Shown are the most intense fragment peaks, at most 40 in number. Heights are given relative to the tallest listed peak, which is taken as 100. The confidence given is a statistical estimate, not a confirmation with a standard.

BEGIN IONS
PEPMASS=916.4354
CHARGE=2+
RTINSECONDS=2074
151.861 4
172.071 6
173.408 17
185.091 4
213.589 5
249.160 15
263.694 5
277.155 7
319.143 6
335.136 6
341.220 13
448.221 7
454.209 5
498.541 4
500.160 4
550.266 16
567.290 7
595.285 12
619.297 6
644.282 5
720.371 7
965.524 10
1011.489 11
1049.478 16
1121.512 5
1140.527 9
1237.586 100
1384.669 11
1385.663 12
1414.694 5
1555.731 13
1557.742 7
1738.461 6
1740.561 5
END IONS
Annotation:
- y6, 720.371
- y8, 1011.489
- y9, 1140.527
- y10, 1237.586
- y10^2+, 619.297
- y11, 1384.669
- y13, 1555.731
- b2, 277.155
- b4, 448.221
- b5, 595.285
- a2, 249.160
- a5, 567.290
- internal-GN, 172.071
- internal-GNF, 319.143
- internal-YGN, 335.136
- y11 13C, 1385.663
Assignment: LYGNFPEYQRYPDLG (confidence 0.90)
Modifications: none; Calculated monoisotopic mass: 1830.8577 Da; Precursor mass error: -0.8 ppm; Explained intensity: 63%; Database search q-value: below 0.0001; Measured neutral mass: 1830.856 Da; Order not fixed by the main ion series: L1-Y2, G3-N4, Y8-Q9, R10-G15

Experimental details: The biological material was derived from Ferrimicrobium acidiphilum DSM 19497. enzyme=trypsin. Spectra were recorded on Orbitrap Fusion using HCD fragmentation.